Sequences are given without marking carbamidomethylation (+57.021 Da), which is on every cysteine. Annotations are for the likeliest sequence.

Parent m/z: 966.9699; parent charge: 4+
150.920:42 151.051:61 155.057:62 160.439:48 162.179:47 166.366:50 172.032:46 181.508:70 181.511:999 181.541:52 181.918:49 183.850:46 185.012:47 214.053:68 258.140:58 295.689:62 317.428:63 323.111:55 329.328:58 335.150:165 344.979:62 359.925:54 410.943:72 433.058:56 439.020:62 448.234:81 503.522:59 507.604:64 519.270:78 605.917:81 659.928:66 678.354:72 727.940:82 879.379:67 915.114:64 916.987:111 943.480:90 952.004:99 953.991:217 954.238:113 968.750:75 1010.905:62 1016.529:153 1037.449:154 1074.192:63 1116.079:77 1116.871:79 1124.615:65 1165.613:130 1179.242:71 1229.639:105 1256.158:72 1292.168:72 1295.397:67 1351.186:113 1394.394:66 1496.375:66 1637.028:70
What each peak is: 335.150 [y2] | 448.234 [y3] | 519.270 [y4] | 879.379 [y7] | 1037.449 [y9] | 952.004 [b18²⁺] | 1016.529 [b19²⁺] | 943.480 [b26³⁺]
Assignment: LRGRYPALAAALTVM[Oxidation]CAAEPTVQDQQASCAEALCR (confidence 60%)
Measured neutral mass: 3863.850 Da

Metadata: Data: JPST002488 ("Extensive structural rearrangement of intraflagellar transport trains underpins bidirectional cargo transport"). The material is from Chlamydomonas reinhardtii. The sample: strain: CC-4422 (dhc1b-3, mt+); genotype: dhc1b-3 temperature-sensitive dynein-2 heavy chain mutant; material: cilia; treatment: 34 °C for 10 hours, in situ DSSO cross-linking; medium: Tris-acetate-phosphate (TAP); extract: DSSO cross-linked peptides, size exclusion chromatography fraction; fraction: SEC A4. The proteins had been digested by trypsin. MS instrument: Orbitrap Eclipse.